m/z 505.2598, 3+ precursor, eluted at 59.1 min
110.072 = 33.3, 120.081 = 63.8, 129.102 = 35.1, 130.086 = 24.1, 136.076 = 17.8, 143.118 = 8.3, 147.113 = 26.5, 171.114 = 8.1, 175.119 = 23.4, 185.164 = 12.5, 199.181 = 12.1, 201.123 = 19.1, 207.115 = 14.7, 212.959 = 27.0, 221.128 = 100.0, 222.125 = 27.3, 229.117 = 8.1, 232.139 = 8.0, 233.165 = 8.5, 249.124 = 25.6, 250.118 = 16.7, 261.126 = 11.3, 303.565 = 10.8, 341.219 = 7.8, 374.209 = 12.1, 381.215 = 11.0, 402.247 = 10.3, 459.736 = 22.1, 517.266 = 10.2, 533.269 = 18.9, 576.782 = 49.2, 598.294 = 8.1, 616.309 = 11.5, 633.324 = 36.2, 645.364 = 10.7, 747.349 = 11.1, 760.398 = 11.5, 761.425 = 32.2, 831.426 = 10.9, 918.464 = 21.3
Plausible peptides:
1. TFLSFSADKDVQR: high
Mods: none; Calculated mass: 1512.7573 Da; Error: +0.2 ppm; Bonds covered: 10 of 12; From protein: Annexin A9 (ANXA9, Q3ZC08); Protein's organism: Bos taurus; Measured neutral mass: 1512.758 Da
Marked peaks: 175.119 [y1]; 402.247 [y3]; 517.266 [y4]; 645.364 [y5]; 760.398 [y6]; 831.426 [y7]; 918.464 [y8]; 459.736 [y8++]; 533.269 [y9++]; 576.782 [y10++]; 633.324 [y11++]; 249.124 [b2]; 221.128 [a2]; 201.123 [internal LS]; 120.081 [F immonium]

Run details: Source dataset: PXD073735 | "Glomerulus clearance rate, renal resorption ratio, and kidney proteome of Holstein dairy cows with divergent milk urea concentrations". Source species: Bos taurus. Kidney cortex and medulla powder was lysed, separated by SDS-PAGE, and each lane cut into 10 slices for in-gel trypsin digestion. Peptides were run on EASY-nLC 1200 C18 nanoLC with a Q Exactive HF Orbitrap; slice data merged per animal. For digestion, trypsin was used. Which instrument? Q Exactive HF.